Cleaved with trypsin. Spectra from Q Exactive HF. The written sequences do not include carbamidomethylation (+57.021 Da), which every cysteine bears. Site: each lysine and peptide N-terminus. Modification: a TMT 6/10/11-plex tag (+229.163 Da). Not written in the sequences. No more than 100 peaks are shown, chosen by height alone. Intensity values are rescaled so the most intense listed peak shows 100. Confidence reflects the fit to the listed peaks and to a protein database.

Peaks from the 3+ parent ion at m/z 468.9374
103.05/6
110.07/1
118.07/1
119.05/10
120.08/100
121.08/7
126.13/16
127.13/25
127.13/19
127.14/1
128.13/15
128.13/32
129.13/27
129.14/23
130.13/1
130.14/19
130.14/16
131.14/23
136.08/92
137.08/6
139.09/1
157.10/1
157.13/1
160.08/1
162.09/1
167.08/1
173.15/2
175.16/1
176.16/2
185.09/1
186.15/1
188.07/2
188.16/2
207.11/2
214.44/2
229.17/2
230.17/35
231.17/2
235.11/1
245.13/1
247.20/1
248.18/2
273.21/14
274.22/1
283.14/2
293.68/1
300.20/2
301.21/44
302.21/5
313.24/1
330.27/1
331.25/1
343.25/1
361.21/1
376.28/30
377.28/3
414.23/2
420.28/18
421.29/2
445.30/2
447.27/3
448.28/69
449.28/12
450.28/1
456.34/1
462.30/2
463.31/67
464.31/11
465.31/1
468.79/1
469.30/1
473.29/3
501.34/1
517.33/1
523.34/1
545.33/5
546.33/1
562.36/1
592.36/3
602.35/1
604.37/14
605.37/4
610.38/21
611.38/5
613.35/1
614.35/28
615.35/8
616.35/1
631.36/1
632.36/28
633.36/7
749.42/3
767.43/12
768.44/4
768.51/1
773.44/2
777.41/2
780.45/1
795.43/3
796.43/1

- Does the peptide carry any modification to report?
  No, there is none to report.

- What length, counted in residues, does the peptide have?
  8 residues.

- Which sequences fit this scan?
  AFPSYFSK (confidence 99%)

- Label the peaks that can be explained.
  Imm-F (120.08), Imm-F M+1 (121.08), reporter (126.13), reporter (127.13), reporter (127.13), reporter (127.14), reporter (128.13), reporter (128.13), reporter (129.13), reporter (129.14), reporter (130.13), reporter (130.14), reporter (130.14), reporter (131.14), Imm-Y (136.08), Imm-Y M+1 (137.08), int(PS-CO) (157.10), int(PS-H2O) (167.08), int(PS) (185.09), int(FS-CO) (207.11), tag ion (230.17), tag ion M+1 (231.17), int(FS) (235.11), int(FP) (245.13), a1 (273.21), a1 M+1 (274.22), b1 (301.21), b1 M+1 (302.21), y1 (376.28), y1 M+1 (377.28), a2 (420.28), a2 M+1 (421.29), y2-H2O (445.30), b2 (448.28), b2 M+1 (449.28), b2 M+2 (450.28), y2 (463.31), y2 M+1 (464.31), y2 M+2 (465.31), a3 (517.33), b3 (545.33), b3 M+1 (546.33), y3-H2O (592.36), a4 (604.37), a4 M+1 (605.37), y3 (610.38), y3 M+1 (611.38), b4-H2O (614.35), b4-H2O M+1 (615.35), b4-H2O M+2 (616.35), b4 (632.36), b4 M+1 (633.36), a5 (767.43), a5 M+1 (768.44), y4 (773.44), b5-H2O (777.41), b5 (795.43), b5 M+1 (796.43)

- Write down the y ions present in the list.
  y1, y2, y3 and y4.